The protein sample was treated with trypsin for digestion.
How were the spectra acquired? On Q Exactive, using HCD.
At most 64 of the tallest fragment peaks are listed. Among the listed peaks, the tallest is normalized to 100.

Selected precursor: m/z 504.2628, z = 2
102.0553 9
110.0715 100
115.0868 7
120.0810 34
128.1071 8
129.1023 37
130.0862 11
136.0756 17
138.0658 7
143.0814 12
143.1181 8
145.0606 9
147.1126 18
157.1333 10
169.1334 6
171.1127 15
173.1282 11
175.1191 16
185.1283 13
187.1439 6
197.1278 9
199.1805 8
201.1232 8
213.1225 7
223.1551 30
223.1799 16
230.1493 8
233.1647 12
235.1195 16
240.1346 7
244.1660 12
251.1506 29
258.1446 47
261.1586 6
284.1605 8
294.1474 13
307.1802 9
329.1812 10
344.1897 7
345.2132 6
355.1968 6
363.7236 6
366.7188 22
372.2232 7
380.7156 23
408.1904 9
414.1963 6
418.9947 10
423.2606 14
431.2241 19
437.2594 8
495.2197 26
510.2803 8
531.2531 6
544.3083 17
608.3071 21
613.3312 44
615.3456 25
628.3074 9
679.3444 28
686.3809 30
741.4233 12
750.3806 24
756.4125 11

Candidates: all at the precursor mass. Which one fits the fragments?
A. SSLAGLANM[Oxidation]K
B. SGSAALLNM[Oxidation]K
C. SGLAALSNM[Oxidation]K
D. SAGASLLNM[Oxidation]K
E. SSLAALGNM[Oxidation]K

C, that is, SGLAALSNM[Oxidation]K.

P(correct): 99%
What each peak is:
129.1023 y1-H2O
130.0862 y1-NH3
145.0606 b2
147.1126 y1
230.1493 a3
240.1346 b3-H2O
258.1446 b3
294.1474 y2
329.1812 b4
344.1897 y3-CH4SO
408.1904 y3
431.2241 y4-CH4SO
495.2197 y4
544.3083 y5-CH4SO
608.3071 y5
615.3456 y6-CH4SO
679.3444 y6
686.3809 y7-CH4SO
750.3806 y7